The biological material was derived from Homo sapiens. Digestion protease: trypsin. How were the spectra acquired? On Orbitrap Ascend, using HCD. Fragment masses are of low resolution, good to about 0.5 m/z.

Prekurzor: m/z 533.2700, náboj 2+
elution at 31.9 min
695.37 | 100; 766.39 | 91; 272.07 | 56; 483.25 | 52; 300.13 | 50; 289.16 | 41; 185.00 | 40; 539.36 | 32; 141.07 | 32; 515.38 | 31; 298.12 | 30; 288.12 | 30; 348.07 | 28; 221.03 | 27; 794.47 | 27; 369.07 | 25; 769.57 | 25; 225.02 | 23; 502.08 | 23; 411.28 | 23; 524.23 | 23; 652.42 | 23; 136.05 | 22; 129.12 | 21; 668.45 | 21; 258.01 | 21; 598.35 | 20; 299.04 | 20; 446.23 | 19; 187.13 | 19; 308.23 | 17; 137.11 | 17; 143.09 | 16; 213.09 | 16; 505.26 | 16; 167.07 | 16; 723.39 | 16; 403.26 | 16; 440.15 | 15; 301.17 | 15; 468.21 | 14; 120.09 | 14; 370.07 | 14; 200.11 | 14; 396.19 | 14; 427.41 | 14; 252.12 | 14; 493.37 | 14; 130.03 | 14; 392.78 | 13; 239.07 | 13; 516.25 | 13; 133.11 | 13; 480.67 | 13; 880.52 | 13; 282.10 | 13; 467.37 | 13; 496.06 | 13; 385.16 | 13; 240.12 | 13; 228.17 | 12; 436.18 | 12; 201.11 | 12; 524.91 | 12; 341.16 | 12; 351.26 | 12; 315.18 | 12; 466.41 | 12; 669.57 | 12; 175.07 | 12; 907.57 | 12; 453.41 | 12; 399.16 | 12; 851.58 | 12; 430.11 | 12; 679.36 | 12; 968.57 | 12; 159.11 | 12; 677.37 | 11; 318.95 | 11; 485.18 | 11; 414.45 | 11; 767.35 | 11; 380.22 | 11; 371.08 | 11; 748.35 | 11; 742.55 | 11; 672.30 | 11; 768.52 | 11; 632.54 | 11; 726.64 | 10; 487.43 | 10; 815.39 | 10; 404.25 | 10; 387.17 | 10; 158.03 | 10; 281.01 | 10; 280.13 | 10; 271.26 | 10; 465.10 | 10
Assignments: 185.00 y_1 +R[Label:13C(6)15N(4)], 396.19 y_3 +PN, 483.25 y_4 +S, 598.35 y_5 +D, 695.37 y_6 +P, 766.39 y_7 +A, 300.13 b_2 +LW, 468.21 b_4 +AP, 167.07 y_1-H2O, 677.37 y_6-H2O, 748.35 y_7-H2O, 272.07 a_2, 282.10 y_2-NH3 or b_2-H2O, 524.23 p-H2O++, 159.11 immonium W
Best hit: LWAPDSPNR[Label:13C(6)15N(4)]
Assignment confidence: 0.99
Elemental formula: C41[13C]6H70N10[15N]4O14; Calculated monoisotopic mass: 1064.5279 Da; Explained intensity: 28%; Bonds covered: 6 of 8; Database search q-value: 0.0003; Protein: Phospholipase A-2-activating protein (PLAA, Q9Y263); Location: 45-53; Protein's organism: Homo sapiens; Neutral mass: 1064.525 Da; Order taken from the database: L1-W2, P7-N8